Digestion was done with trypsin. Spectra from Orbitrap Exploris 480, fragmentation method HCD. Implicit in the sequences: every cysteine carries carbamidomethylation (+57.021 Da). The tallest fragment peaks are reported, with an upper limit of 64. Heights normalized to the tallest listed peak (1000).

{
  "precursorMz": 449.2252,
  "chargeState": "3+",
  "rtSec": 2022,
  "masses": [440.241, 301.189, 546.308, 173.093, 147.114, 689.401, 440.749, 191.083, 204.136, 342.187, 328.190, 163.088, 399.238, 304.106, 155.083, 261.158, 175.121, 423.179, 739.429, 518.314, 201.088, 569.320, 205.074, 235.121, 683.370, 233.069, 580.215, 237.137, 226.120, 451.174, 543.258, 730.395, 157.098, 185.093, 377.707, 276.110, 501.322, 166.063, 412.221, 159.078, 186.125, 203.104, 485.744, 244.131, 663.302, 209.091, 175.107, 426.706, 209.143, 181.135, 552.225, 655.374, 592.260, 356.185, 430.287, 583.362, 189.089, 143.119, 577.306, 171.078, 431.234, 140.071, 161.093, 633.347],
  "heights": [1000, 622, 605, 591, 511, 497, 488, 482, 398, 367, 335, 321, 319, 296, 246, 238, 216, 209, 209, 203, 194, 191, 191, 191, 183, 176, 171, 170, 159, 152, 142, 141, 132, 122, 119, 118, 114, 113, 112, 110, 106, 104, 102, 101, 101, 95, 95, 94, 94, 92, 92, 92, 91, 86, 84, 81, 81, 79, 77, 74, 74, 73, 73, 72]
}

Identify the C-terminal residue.
It is lysine (K).

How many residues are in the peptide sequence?
It has 11 residues.

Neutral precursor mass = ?
Using (m/z − 1.00728) × 3, the mass is 1344.654 Da.

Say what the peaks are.
147.114 y1
244.131 y2-NH3
261.158 y2
342.187 b5(2+)
377.707 b6(2+)
399.238 b3
485.744 b8(2+)
518.314 a4
543.258 b9(2+)
546.308 b4
592.260 y5
655.374 a5
663.302 y6
683.370 b5

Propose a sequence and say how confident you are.
RLEFHATN(+0.98)DNK [0.95]

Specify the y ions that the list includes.
y1, y2, y5 and y6.